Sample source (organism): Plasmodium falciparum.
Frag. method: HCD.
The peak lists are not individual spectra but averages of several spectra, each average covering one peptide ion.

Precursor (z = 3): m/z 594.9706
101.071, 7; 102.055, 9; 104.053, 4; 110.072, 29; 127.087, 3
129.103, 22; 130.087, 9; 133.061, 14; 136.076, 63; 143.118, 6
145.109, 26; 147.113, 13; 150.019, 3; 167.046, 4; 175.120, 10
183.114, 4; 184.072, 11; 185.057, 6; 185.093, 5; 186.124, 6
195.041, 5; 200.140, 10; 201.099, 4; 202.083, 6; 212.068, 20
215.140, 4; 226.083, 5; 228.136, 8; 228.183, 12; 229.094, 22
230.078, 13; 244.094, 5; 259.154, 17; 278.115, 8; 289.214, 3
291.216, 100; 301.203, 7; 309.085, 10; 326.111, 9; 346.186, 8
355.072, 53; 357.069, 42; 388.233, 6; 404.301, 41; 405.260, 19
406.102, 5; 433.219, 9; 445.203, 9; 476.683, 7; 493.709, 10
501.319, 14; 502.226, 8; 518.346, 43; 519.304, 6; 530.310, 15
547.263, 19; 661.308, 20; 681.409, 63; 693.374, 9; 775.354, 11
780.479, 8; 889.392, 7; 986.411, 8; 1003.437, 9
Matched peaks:
291.216 → y1 +K[iTRAQ4plex]
404.301 → y2 +L
518.346 → y3 +N
681.409 → y4 +Y
780.479 → y5 +V
259.154 → b1 +[iTRAQ4plex]-N
346.186 → b2 +S
433.219 → b3 +S
547.263 → b4 +N
661.308 → b5 +N
775.354 → b6 +N
889.392 → b7 +N
1003.437 → b8 +N
501.319 → y3-NH3
986.411 → b8-NH3
184.072 → internal-SN-H2O
200.140 → internal-NL-CO
201.099 → internal-NN-CO
202.083 → internal-SN
228.136 → internal-NL
229.094 → internal-NN
278.115 → internal-YN
136.076 → immonium Y
145.109 → cleaved tag
Proposed sequence: [iTRAQ4plex]-NSSNNNNNVYNLK[iTRAQ4plex] (confident)
Modified residues: an iTRAQ 4-plex tag on the N-terminus and an iTRAQ 4-plex tag on K13 | Molecular formula: C68[13C]6H119N23[15N]2O26 | Order not shown by the fragments: none